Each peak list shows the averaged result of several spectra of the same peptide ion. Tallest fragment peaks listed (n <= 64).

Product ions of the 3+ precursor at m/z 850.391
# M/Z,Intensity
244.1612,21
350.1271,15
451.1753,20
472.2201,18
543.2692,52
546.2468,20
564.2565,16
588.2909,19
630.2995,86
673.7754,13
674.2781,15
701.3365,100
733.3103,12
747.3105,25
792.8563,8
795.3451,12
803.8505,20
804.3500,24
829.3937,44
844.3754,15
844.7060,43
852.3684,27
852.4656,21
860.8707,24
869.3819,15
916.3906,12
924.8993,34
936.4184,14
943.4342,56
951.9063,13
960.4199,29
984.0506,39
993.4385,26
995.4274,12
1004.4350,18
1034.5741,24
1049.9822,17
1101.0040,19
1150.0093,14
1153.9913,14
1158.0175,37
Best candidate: SFDTLNTWHDEFLNQASPSDPK (prob. 0.99)
Elemental formula: C113H161N29O39
Calculated monoisotopic mass: 2548.1506 Da
Share of listed intensity explained: 78%
Annotation:
m/z 244.16: y2
m/z 543.27: y5
m/z 630.30: y6
m/z 701.34: y7
m/z 829.39: y8
m/z 943.43: y9
m/z 472.22: y9^2
m/z 792.86: y14^2
m/z 936.42: y16^2
m/z 993.44: y17^2
m/z 1049.98: y18^2
m/z 1158.02: y20^2
m/z 350.13: b3
m/z 451.18: b4
m/z 564.26: b5
m/z 673.78: b11^2
m/z 747.31: b12^2
m/z 803.85: b13^2
m/z 860.87: b14^2
m/z 924.90: b15^2
m/z 960.42: b16^2
m/z 546.25: b5-18
m/z 916.39: b15-17^2
m/z 951.91: b16-17^2
m/z 995.43: b17-17^2
m/z 844.38: parent-18^3
m/z 844.71: parent-17^3
m/z 674.28: b11^2+i
m/z 804.35: b13^2+i

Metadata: Taxon: Zea mays. Fragmentation used: CID.